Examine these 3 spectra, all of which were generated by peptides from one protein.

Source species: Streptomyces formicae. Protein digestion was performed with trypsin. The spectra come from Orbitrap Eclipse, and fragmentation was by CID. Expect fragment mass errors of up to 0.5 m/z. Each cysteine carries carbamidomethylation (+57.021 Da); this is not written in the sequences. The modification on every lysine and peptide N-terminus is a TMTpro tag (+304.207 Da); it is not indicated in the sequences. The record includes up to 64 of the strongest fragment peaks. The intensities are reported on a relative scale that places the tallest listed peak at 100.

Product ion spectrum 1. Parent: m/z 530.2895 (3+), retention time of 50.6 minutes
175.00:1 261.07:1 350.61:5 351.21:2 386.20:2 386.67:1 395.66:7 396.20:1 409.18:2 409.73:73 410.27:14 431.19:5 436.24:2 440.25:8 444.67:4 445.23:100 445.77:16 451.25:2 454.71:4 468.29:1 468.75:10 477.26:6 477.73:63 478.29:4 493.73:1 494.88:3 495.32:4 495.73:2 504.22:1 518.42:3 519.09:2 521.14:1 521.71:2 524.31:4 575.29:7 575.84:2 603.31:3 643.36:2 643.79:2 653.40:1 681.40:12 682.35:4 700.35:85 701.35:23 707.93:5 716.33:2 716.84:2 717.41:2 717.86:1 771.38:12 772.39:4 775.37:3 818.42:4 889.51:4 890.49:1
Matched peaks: 440.25 [y4+] | 603.31 [y5+] | 700.35 [y6+] | 350.61 [y6++] | 771.38 [y7+] | 386.20 [y7++] | 454.71 [y8++] | 518.42 [b3+] | 681.40 [b4+] | 818.42 [b5+] | 409.73 [b5++] | 889.51 [b6+] | 445.23 [b6++] | 575.29 [b8++] | 707.93 [b11++] | 436.24 [b6-H2O++] | 682.35 [b4+ 13C] | 701.35 [y6+ 13C] | 772.39 [y7+ 13C] | 890.49 [b6+ 13C]
Ranked matches:
1. VGGYHAPYPPAR - confident, 99%

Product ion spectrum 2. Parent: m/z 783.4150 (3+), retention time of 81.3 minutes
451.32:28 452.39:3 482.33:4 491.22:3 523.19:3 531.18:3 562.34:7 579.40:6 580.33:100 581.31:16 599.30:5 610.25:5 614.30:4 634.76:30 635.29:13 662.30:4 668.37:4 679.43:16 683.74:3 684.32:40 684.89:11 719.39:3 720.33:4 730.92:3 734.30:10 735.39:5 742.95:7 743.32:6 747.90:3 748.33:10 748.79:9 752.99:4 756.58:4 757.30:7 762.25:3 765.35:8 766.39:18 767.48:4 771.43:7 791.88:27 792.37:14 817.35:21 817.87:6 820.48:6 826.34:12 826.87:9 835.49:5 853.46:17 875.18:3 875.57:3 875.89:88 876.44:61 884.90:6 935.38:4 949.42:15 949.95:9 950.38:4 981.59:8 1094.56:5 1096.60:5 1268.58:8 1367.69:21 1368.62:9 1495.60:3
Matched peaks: 451.32 [y1+] | 580.33 [y2+] | 679.43 [y3+] | 766.39 [y4+] | 853.46 [y5+] | 981.59 [y6+] | 765.35 [y11++] | 523.19 [b2+] | 610.25 [b3+] | 820.48 [b5+] | 935.38 [b6+] | 599.30 [b8++] | 1268.58 [b9+] | 634.76 [b9++] | 1367.69 [b10+] | 684.32 [b10++] | 1495.60 [b11+] | 748.33 [b11++] | 791.88 [b12++] | 884.90 [b14++] | 949.42 [b15++] | 562.34 [y2-H2O+] | 826.34 [b13-H2O++] | 875.89 [b14-H2O++] | 452.39 [y1+ 13C] | 581.31 [y2+ 13C] | 767.48 [y4+ 13C] | 1368.62 [b10+ 13C]
Ranked matches:
1. SMSPIDFDAVQSSVEK - confident, 99%

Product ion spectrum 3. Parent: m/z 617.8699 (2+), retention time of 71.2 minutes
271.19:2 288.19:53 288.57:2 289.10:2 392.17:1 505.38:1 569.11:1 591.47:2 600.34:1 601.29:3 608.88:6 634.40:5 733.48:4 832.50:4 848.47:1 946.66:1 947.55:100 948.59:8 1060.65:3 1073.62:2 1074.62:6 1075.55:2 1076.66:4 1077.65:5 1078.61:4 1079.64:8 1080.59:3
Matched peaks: 288.19 [y2+] | 601.29 [y5+] | 505.38 [b2+] | 634.40 [b3+] | 733.48 [b4+] | 832.50 [b5+] | 947.55 [b6+] | 1060.65 [b7+] | 608.88 [p-H2O++] | 948.59 [b6+ 13C]
Ranked matches:
1. SLEVVDLR - confident, 99%

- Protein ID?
  Pyruvate dehydrogenase E1 component beta subunit (KY5_4134, A0A291QC07).

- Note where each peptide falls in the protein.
  SLEVVDLR (231-238), SMSPIDFDAVQSSVEK (239-254), VGGYHAPYPPAR (293-304).

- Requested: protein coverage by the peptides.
  36 of 326 residues (11%).